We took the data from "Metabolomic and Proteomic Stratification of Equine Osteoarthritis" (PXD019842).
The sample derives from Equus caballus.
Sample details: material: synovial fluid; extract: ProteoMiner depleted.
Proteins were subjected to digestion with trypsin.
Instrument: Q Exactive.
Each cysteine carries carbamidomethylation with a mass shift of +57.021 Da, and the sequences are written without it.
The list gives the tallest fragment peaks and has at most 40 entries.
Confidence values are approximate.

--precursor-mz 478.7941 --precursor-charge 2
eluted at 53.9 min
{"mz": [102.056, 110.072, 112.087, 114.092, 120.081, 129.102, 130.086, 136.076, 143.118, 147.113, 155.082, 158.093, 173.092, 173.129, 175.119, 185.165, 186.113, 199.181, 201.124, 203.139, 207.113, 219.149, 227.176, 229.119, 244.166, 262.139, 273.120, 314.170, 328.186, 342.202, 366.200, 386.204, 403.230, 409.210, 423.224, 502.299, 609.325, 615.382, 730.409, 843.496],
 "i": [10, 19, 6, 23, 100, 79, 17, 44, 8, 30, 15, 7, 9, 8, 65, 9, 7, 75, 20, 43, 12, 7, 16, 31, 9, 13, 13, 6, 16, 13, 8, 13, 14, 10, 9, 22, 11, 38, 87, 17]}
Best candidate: IIDLVLDR
Probability: 80%
Next best: LIDLVLDR (prob. 15%)
I/L variants: identical fragment masses.
Interpreted peaks (first sequence):
730.409: y6
199.181: a2
175.119: y1
615.382: y5
502.299: y4
843.496: y7
328.186: DLV internal
227.176: b2
403.230: y3
386.204: y3-NH3
273.120: y2-NH3
342.202: b3
158.093: y1-NH3
112.087: R-NH3 immonium